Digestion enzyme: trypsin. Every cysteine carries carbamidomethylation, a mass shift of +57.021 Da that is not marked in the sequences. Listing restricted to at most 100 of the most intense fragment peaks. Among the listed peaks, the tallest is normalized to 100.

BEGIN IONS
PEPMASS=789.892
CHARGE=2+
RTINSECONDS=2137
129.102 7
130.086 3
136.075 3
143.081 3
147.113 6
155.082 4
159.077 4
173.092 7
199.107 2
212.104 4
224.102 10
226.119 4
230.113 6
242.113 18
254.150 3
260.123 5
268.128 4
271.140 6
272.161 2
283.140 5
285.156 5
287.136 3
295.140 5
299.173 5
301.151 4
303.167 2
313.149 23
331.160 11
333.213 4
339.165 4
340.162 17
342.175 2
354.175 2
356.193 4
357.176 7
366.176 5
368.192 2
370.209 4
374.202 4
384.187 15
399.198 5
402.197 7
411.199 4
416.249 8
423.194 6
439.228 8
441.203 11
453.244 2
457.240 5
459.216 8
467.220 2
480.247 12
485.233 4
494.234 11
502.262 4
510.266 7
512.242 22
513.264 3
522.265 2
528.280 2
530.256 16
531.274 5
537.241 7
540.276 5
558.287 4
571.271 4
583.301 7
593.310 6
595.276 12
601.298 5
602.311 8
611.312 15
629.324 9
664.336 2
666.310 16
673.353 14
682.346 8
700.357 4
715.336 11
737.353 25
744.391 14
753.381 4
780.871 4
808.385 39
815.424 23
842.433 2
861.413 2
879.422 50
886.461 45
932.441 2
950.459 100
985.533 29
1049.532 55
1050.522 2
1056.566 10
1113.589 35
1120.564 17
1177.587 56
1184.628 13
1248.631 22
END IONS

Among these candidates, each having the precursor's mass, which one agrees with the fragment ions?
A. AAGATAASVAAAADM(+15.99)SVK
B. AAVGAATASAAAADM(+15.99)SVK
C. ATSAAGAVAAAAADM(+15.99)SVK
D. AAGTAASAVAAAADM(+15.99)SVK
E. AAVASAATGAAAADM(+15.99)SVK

The answer is C. The number of matched b and y ions is 13 for A, 13 for B, 22 for C, 15 for D and 11 for E.

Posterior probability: 99%
Peak identities:
129.102 y1-H2O
130.086 y1-NH3
143.081 AA internal
147.113 y1
155.082 b2-H2O
159.077 SA internal
173.092 b2
212.104 SAA-H2O internal
230.113 SAA internal
242.113 b3-H2O
260.123 b3
271.140 AAGA internal
285.156 AAAA internal
287.136 SAAG internal
299.173 AGAV internal
303.167 a4
313.149 b4-H2O
331.160 b4
333.213 y3
374.202 a5
384.187 b5-H2O
402.197 b5
416.249 y4-CH4SO
459.216 b6
467.220 y10-NH3++
480.247 y4
502.262 a7
512.242 b7-H2O
530.256 b7
531.274 y5-CH4SO
595.276 y5
602.311 y6-CH4SO
611.312 b8-H2O
629.324 b8
666.310 y6
673.353 y7-CH4SO
682.346 b9-H2O
700.357 b9
737.353 y7
744.391 y8-CH4SO
753.381 b10-H2O
808.385 y8
815.424 y9-CH4SO
842.433 b11
861.413 y9-H2O
879.422 y9
886.461 y10-CH4SO
932.441 y10-H2O
950.459 y10
985.533 y11-CH4SO
1049.532 y11
1056.566 y12-CH4SO
1113.589 y13-CH4SO
1120.564 y12
1177.587 y13
1184.628 y14-CH4SO
1248.631 y14